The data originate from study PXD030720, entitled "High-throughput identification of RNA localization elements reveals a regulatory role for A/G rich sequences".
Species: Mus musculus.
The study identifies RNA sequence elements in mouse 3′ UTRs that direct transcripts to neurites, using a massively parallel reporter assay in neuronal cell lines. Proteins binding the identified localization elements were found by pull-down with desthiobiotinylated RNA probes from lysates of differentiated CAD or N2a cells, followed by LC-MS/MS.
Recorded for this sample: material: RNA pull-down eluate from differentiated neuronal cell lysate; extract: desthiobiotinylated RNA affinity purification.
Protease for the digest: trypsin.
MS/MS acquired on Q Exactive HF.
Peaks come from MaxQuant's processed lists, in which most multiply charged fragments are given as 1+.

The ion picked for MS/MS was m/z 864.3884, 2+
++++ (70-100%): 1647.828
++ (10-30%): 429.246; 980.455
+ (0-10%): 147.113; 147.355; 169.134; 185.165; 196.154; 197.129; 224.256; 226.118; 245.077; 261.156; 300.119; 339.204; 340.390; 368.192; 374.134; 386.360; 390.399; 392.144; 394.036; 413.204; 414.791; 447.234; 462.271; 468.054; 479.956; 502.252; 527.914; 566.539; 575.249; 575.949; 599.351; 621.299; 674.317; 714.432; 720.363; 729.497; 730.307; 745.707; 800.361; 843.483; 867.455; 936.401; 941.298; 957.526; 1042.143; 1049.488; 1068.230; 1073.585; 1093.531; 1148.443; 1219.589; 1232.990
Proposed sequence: EDFENIMEVSSWGGK [fairly high]
Modified residues: none
Intensity explained: 16%
Backbone bonds with an ion: 9 of 14
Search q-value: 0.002
Protein: Replication factor C subunit 1 (Rfc1, P35601)
Organism: Mus musculus
Precursor neutral mass: 1726.762 Da
Stretches of unproven order: E1-D2, E4-N5, M7-E8
Peaks accounted for:
147.113 y1
245.077 b2
261.156 y3
374.134 b3-H2O
392.144 b3
447.234 y4
621.299 y6
720.363 y7
730.307 b6-H2O
980.455 y9
1093.531 y10